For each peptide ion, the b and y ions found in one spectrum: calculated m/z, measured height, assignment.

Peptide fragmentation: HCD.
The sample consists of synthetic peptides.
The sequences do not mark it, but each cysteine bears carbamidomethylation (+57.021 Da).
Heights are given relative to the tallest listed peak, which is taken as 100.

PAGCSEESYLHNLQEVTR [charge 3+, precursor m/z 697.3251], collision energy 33
169.097 100 b2
175.119 41 y1
226.119 47 b3
276.167 9 y2
375.235 8 y3
386.149 14 b4
498.765 43 y8++
504.278 24 y4
555.307 9 y9++
616.256 10 b11++
632.336 40 y5
673.278 16 b12++
680.354 32 y11++
744.876 17 y12++
745.420 47 y6
809.397 18 y13++
818.299 11 b8
852.913 30 y14++
859.463 88 y7
932.928 11 y15++
961.439 58 y16++
996.522 74 y8
996.958 56 y17++
1109.606 29 y9
1359.702 19 y11

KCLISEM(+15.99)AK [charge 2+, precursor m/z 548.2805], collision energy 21
147.113 3 y1
218.150 3 y2
289.133 13 b2
365.185 6 y3
402.217 8 b3
484.233 24 y8++
494.228 2 y4
515.301 9 b4
581.260 16 y5
602.333 2 b5
694.344 20 y6
731.376 6 b6
807.428 31 y7
949.448 8 b8
967.459 100 y8

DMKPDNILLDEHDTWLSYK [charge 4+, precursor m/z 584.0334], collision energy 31
147.113 36 y1
199.108 9 y3++
247.075 4 b2
310.176 12 y2
351.150 9 b6++
397.208 24 y3
510.292 8 y4
525.256 27 y8++
587.249 7 b5
589.777 24 y9++
621.304 4 y15+++
647.291 39 y10++
696.353 23 y17+++
696.372 23 y5
701.292 64 b6
703.833 100 y11++
760.375 71 y12++
797.419 8 y6
814.376 29 b7
912.446 14 y7
1049.505 11 y8
1293.575 6 y10

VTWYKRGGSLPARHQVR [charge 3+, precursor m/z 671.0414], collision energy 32
175.119 100 y1
201.123 17 b2
270.156 5 y4++
274.187 4 y2
348.207 4 y5++
402.246 8 y3
432.252 11 y7++
518.272 3 b9++
539.305 36 y4
560.820 12 y10++
574.814 5 b10++
589.331 45 y11++
658.859 28 b12++
667.382 8 y12++
731.429 5 y13++
736.910 18 b13++
805.439 28 b14++
834.462 6 b6
869.468 18 b15++
906.000 29 y15++
919.003 42 b16++
948.505 28 b8
1148.621 6 b10

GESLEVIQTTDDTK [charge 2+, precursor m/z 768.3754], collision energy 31
147.113 27 y1
187.071 26 b2
248.160 20 y2
274.103 38 b3
363.187 13 y3
387.187 14 b4
516.230 12 b5
579.262 26 y5
680.310 45 y6
808.368 41 y7
921.452 100 y8
1020.521 81 y9
1149.563 61 y10

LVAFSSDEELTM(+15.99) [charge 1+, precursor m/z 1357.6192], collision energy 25
166.053 4 y1
267.101 15 y2
284.197 8 b3
380.185 11 y3
431.265 4 b4
509.228 9 y4
518.297 7 b5
605.329 2 b6
638.270 6 y5
720.356 20 b7
753.297 6 y6
840.329 15 y7
849.399 29 b8
927.361 18 y8
978.441 100 b9
1074.430 19 y9
1091.526 60 b10
1145.467 19 y10
1192.573 29 b11

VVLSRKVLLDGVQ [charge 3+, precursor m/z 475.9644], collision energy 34
147.076 100 y1
199.144 40 b2
246.145 3 y2
303.166 1 y3
312.228 3 b3
391.766 2 b7++
448.308 3 b8++
504.850 3 b9++
531.277 1 y5
555.361 3 b5
562.364 3 b10++
590.874 6 b11++
614.375 2 y11++
640.408 1 b12++
663.909 1 y12++
683.456 5 b6
782.525 7 b7
895.609 6 b8
1008.693 2 b9
1123.720 3 b10
1180.741 7 b11

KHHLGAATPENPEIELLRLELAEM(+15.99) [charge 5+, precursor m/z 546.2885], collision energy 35
166.053 100 y1
258.656 1 b4++
266.161 7 b2
287.166 1 b5++
295.096 11 y2
322.685 3 b6++
358.204 11 b7++
366.133 7 y3
403.220 6 b3
408.727 48 b8++
418.551 1 b12+++
457.254 9 b9++
479.217 3 y4
516.304 5 b4
521.775 28 b10++
573.326 2 b5
578.797 43 b11++
627.323 2 b12++
644.363 6 b6
691.844 8 b13++
715.400 7 b7
816.448 20 b8
877.445 2 y7
990.529 1 y8
1042.533 2 y18++
1042.543 2 b10
1103.613 1 y9
1125.105 1 b20++
1156.586 2 b11
1232.656 1 y10

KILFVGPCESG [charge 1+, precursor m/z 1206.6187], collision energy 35
242.186 11 b2
355.270 23 b3
452.145 14 y4
502.339 36 b4
549.197 100 y5
601.407 87 b5
606.219 85 y6
658.429 36 b6
705.287 40 y7
755.481 3 b7
852.356 18 y8
915.512 5 b8
965.440 5 y9
1044.555 10 b9
1131.587 6 b10

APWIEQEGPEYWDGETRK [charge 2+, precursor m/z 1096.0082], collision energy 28
169.097 13 b2
303.214 4 y2
355.176 63 b3
404.262 22 y3
468.261 34 b4
590.326 100 y5
597.303 39 b5
705.353 21 y6
725.362 28 b6
797.860 7 y13++
854.404 58 b7
862.382 20 y14++
891.432 25 y7
911.426 27 b8
918.924 41 y15++
1011.963 63 y16++
1022.955 21 b17++
1054.495 22 y8
1060.490 48 y17++
1137.521 14 b10
1280.591 46 y10
1300.584 8 b11
1337.612 94 y11
1466.655 28 y12
1594.713 21 y13
1601.691 21 b13
1723.756 18 y14

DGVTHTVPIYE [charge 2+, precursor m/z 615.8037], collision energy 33
148.060 45 y1
272.124 1 b3
311.124 100 y2
355.677 2 b7++
373.172 1 b4
404.203 14 b8++
424.208 1 y3
510.231 10 b5
521.261 13 y4
542.277 1 b10++
611.278 28 b6
620.329 1 y5
710.347 56 b7
807.400 10 b8
858.436 1 y7
920.484 36 b9
959.483 1 y8
1083.547 3 b10

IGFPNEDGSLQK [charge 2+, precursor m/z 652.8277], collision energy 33
147.113 10 y1
171.113 16 b2
275.171 8 y2
318.181 6 b3
388.255 5 y3
475.287 4 y4
494.241 94 y9++
532.309 27 y5
567.775 17 y10++
647.336 19 y6
776.378 19 y7
890.421 41 y8
987.474 100 y9
1134.543 3 y10
1191.564 14 y11

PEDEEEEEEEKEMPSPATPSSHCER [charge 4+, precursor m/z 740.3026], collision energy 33
175.119 6 y1
227.103 18 b2
301.129 4 y4++
304.162 2 y2
342.130 15 b3
344.645 5 y5++
381.173 2 y10+++
436.688 55 y7++
464.192 6 y3
471.172 11 b4
487.211 15 y8++
571.256 18 y10++
600.215 10 b5
601.251 7 y4
614.772 3 y11++
663.299 10 y12++
688.283 13 y5
728.819 4 y13++
729.257 9 b6
751.786 15 b12++
775.315 22 y6
817.307 11 b13++
858.300 7 b7
872.368 100 y7
909.349 7 b15++
973.416 14 y8
987.343 6 b8
1044.453 7 y9
1116.385 4 b9
1141.505 8 y10
1228.537 2 y11
1245.428 5 b10
1325.590 4 y12
1502.565 2 b12

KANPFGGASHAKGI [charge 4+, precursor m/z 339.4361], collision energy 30
132.102 23 y1
189.123 31 y2
200.139 25 b2
263.161 29 y5++
306.677 39 y6++
314.182 100 b3
317.218 36 y3
342.195 16 y7++
370.706 47 y8++
388.255 35 y4
399.217 100 y9++
411.235 84 b4
525.314 27 y5
612.346 25 y6
797.426 10 y9